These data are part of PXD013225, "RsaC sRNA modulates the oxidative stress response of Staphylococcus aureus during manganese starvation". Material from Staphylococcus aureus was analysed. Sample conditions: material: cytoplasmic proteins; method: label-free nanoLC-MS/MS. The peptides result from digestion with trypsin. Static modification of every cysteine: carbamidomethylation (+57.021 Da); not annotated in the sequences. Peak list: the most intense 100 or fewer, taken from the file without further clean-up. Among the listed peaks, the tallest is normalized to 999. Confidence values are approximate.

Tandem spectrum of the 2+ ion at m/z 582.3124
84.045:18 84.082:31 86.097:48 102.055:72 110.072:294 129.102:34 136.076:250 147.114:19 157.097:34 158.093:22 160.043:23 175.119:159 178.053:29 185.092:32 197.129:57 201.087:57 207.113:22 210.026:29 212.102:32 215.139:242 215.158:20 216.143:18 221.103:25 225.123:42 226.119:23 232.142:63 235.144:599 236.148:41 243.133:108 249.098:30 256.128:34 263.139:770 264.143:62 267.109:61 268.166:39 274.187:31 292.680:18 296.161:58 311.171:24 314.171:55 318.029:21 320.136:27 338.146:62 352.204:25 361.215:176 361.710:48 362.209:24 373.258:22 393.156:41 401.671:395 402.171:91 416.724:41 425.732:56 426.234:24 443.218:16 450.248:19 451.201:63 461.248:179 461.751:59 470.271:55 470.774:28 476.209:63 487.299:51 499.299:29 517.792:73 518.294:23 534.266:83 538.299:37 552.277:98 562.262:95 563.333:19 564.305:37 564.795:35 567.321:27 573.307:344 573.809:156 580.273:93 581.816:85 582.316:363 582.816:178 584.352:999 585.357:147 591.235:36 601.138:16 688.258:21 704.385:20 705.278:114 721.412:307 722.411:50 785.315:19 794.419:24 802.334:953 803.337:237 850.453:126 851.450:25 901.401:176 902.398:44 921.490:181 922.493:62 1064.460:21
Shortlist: {"ELAEHPNVVR": "almost certain, 99%"}
Mods: none; Calculated monoisotopic mass: 1162.6095 Da; Mass error: +0.7 ppm; Backbone bonds with an ion: 9 of 9; Protein match: Fructose-bisphosphate aldolase class 1 (fda, P67472); Organism: Staphylococcus aureus; Precursor neutral mass: 1162.610 Da; Residues the ladder does not order: none
Peaks accounted for:
84.045 imm E-H2O
86.097 imm L/I
102.055 a1+
110.072 imm H
158.093 y1-NH3+
175.119 y1+
201.087 internal-AE
212.102 internal-PN
215.139 a2+
216.143 a2+ M+1
225.123 b2-H2O+
243.133 b2+
249.098 internal-EH-H2O
267.109 internal-EH
274.187 y2+
292.680 y5++
296.161 b3-H2O+
311.171 internal-PNV
314.171 b3+
320.136 internal-AEH-H2O
338.146 internal-AEH
373.258 y3+
416.724 y7-H2O++
425.732 y7++
426.234 y7++ M+1
443.218 b4+
461.248 y8++
461.751 y8++ M+1
470.271 y4-NH3+
487.299 y4+
517.792 y9++
518.294 y9++ M+1
552.277 a5+
562.262 b5-H2O+
567.321 y5-NH3+
573.307 parent-H2O++
573.809 parent-H2O++ M+1
580.273 b5+
582.316 parent++
582.816 parent++ M+1
584.352 y5+
585.357 y5+ M+1
704.385 y6-NH3+
721.412 y6+
722.411 y6+ M+1
850.453 y7+
851.450 y7+ M+1
921.490 y8+
922.493 y8+ M+1
Further peaks fit a co-eluting peptide: VYVPNDDEGR/2 at m/z 582.27, with y2+ 232.142, b2+ 263.139, b3+ 362.209, y4+ 476.209, y5+ 591.235, y6+ 705.278, y7+ 802.334, y8+ 901.401, y9+ 1064.460